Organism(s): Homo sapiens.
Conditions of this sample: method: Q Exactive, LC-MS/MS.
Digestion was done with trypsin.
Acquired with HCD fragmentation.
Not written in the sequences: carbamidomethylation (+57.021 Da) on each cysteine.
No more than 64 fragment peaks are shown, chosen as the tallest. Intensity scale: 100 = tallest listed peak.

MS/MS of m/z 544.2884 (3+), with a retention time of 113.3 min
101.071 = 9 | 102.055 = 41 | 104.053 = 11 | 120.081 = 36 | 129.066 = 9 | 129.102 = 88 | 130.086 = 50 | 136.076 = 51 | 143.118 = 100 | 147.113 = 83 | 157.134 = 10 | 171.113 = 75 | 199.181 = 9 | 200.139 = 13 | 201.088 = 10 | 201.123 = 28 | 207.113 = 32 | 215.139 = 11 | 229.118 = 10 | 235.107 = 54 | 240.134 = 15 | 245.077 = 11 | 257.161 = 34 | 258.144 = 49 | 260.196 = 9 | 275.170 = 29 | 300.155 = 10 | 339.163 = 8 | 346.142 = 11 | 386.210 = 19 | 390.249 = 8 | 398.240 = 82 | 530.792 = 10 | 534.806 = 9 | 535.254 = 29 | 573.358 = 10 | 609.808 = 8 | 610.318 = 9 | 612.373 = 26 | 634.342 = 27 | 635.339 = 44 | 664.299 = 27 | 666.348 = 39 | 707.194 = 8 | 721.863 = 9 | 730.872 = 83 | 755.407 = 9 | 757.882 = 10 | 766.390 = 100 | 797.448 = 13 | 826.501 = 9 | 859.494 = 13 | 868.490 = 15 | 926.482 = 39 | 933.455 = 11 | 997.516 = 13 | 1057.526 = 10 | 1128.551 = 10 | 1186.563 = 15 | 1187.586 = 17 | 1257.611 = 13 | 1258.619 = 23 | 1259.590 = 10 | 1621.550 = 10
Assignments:
147.113 → y1 +K
275.170 → y2 +Q
535.254 → y4 +ME
664.299 → y5 +E
609.808 → y10²⁺
666.348 → y11²⁺ +L
730.872 → y12²⁺ +E
766.390 → y13²⁺ +A
171.113 → b2 +VA
300.155 → b3 +E
755.407 → b7
868.490 → b8 +L
129.102 → y1-H2O
130.086 → y1-NH3
257.161 → y2-H2O
258.144 → y2-NH3
386.210 → y3-H2O
721.863 → y12-H2O²⁺
757.882 → y13-NH3²⁺
143.118 → a2
201.088 → AE internal
201.123 → DL-CO internal
229.118 → DL internal
101.071 → Q immonium
102.055 → E immonium
104.053 → M immonium
Putative peptide: VAELARDLVEMEQK [high]
Precursor mass error: +2.3 ppm | Intensity explained: 58% | Protein match: Golgin subfamily B member 1 (GOLGB1, Q14789) | Position in protein: 2705-2718 | Order not fixed by the main ion series: A5-D7, M11-E12